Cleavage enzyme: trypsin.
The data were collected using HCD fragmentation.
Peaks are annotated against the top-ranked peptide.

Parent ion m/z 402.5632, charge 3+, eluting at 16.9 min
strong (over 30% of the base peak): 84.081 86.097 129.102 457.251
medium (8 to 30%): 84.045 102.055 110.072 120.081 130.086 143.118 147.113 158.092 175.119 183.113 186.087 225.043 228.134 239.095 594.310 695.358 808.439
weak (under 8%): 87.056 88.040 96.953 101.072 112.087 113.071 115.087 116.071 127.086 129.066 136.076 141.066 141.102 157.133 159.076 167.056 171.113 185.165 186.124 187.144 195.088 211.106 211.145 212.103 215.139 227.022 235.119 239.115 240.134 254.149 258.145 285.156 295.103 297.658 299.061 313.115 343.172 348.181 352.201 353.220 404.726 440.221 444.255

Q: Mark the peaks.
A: 175.119 = y1 +R, 457.251 = y4 +PNA, 594.310 = y5 +H, 297.658 = y5 2+, 695.358 = y6 +T, 348.181 = y6 2+, 808.439 = y7 +I, 404.726 = y7 2+, 228.134 = b2 +LN, 158.092 = y1-NH3, 343.172 = y3-NH3, 440.221 = y4-NH3, 211.106 = b2-NH3, 143.118 = internal-AV-CO, 171.113 = internal-AV, 186.087 = internal-NA, 187.144 = internal-IT-CO, 212.103 = internal-PN, 215.139 = internal-IT, 235.119 = internal-HP, 239.115 = internal-TH, 285.156 = internal-NAV, 86.097 = L/I immonium, 87.056 = N immonium, 110.072 = H immonium, 112.087 = R-NH3 immonium

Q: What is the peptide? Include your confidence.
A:
* LNAVITHPNAR | 0.99

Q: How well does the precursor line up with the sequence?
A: The computed m/z is 402.5632; the error is therefore +0.1 ppm.

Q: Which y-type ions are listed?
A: y1, y4, y5, y6 and y7.

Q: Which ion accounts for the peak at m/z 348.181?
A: Identity of m/z 348.181: y6 2+ - the last 6 residues (THPNAR), charge 2+.